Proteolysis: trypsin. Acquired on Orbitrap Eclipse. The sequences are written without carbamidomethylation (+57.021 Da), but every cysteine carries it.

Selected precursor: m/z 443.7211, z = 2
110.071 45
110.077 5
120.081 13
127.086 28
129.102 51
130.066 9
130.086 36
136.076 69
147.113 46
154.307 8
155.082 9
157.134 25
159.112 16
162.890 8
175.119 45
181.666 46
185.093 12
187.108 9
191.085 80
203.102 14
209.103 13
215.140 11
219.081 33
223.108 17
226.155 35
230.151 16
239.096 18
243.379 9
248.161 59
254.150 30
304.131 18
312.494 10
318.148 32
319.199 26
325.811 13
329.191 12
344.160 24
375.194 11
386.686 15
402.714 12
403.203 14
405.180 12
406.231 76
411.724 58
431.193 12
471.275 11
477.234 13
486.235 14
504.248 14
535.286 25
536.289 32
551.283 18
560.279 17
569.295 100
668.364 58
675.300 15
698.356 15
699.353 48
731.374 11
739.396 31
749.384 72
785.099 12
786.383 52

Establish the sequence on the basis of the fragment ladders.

A neutral mass of 885.428 Da follows from the precursor at m/z 443.7211 with charge 2+.

Reading the y ions from the C-terminus, with water plus a proton (19.018) as the start:
y1 147.113: +128.095 = K
y2 248.161: +101.048 = T
y3 319.199: +71.038 = A
y4 406.231: +87.032 = S
y5 569.295: +163.064 = Y
y6 668.364: +99.069 = V
y7 739.396: +71.032 = A
MH+ exceeds the last y ion by 147.04, corresponding to M(+15.99)

We read the b series from the N-terminus, starting from a proton (1.007):
b2 219.081: +218.074 = perhaps A + M(+15.99), or M + S (order unknown)
b3 318.148: +99.067 = V

The matched sequence, M[+15.9949]AVYSATK, has a theoretical mass of 885.427 Da.

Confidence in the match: 0.99
Labelled peaks: y5 (569.295), a2 (191.085), y4 (406.231), Imm-Y (136.076), y2 (248.161), y6 (668.364), precursor-CH4SO++ (411.724), y1-H2O (129.102), y1 (147.113), y1-NH3 (130.086), b2 (219.081), b3 (318.148), y7 (739.396), b3-CH4SO (254.150), y3 (319.199), y5-H2O (551.283), y2-H2O (230.151), b5-CH4SO (504.248), b2-CH4SO (155.082)